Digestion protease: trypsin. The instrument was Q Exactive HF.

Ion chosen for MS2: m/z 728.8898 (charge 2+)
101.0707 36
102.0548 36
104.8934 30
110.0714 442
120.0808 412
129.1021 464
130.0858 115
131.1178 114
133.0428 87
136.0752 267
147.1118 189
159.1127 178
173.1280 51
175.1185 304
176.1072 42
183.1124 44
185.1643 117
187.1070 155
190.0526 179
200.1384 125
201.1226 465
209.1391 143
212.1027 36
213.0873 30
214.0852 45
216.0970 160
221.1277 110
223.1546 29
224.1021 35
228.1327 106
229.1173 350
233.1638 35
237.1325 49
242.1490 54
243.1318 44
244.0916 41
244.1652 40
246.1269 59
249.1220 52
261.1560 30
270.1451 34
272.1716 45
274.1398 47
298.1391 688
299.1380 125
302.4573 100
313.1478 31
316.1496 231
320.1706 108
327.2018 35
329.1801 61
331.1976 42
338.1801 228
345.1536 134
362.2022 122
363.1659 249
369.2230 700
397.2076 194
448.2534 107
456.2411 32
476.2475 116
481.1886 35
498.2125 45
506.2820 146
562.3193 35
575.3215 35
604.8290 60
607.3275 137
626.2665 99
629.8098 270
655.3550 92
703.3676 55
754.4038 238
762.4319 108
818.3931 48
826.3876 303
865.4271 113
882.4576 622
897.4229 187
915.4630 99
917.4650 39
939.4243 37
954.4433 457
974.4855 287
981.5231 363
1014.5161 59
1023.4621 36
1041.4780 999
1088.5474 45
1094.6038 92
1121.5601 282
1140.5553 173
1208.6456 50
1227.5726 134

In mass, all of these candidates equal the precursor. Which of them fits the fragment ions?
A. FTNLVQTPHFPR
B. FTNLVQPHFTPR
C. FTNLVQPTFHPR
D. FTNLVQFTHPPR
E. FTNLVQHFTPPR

FTNLVQFTHPPR, option D. b and y ions that find a matching peak: 14 for A, 14 for B, 14 for C, 18 for D and 16 for E.

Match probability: 99%
Annotated peaks:
* 101.0707 = immonium Q
* 110.0714 = immonium H
* 120.0808 = immonium F
* 175.1185 = y1
* 221.1277 = a2
* 249.1220 = b2
* 272.1716 = y2
* 327.2018 = NLV internal
* 329.1801 = TNL internal
* 345.1536 = b3-H2O
* 363.1659 = b3
* 369.2230 = y3
* 448.2534 = a4
* 476.2475 = b4
* 506.2820 = y4
* 575.3215 = b5
* 604.8290 = y10²⁺
* 607.3275 = y5
* 655.3550 = y11²⁺
* 703.3676 = b6
* 754.4038 = y6
* 865.4271 = y7-NH3
* 882.4576 = y7
* 981.5231 = y8
* 1088.5474 = b9
* 1094.6038 = y9
* 1208.6456 = y10
Probably mixed in: DLSVSGAVTQC(cam)YR, charge 2, m/z 728.35; its peaks: b2 229.1173, b3 316.1496, y2 338.1801, y3 498.2125, y4 626.2665, y6 826.3876, y7 897.4229, y8 954.4433, y9 1041.4780, y11 1227.5726